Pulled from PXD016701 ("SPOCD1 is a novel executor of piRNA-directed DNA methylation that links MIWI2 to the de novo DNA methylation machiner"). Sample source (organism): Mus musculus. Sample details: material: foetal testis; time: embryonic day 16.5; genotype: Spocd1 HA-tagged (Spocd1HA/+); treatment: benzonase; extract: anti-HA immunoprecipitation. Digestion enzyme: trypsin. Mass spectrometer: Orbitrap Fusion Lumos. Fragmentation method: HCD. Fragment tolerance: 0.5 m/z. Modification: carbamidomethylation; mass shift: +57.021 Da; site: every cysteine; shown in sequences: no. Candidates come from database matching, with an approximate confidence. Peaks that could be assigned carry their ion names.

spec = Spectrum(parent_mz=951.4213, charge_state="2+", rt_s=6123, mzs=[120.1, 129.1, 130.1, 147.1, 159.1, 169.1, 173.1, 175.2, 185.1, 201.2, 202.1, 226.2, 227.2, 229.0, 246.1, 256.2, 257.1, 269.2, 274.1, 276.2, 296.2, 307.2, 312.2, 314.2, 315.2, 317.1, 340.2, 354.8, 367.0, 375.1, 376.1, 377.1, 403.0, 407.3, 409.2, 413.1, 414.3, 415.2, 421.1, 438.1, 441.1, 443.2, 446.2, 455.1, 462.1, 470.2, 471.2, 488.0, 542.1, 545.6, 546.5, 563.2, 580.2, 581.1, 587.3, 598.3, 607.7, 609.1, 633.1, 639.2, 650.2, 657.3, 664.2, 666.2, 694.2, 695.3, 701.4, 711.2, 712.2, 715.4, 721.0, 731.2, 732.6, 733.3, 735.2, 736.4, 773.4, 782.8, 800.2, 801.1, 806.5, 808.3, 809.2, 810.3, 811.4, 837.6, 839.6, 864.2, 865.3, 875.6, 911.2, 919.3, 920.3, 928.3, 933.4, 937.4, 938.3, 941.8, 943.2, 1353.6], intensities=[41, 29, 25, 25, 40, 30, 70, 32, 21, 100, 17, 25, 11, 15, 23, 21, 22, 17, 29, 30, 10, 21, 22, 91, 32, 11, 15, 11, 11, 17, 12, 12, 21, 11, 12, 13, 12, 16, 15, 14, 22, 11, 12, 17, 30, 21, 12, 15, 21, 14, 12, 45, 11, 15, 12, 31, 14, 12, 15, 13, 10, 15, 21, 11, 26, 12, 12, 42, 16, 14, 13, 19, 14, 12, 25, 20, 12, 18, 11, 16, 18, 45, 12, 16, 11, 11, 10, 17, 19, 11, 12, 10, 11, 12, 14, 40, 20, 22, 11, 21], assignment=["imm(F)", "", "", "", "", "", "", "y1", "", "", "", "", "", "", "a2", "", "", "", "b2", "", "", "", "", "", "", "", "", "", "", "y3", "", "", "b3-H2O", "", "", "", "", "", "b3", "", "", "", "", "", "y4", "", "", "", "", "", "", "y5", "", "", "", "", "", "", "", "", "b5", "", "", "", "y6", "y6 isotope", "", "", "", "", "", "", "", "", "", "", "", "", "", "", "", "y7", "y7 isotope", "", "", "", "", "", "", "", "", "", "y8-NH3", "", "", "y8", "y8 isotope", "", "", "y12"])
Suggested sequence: WSFQTSDLENMTSAER
Confidence: confident
Modifications: none
Intensity explained: 22%
Bonds covered: 11 of 15
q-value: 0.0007
Residues whose order the peaks leave open: W1-S2, S6-L8, A14-E15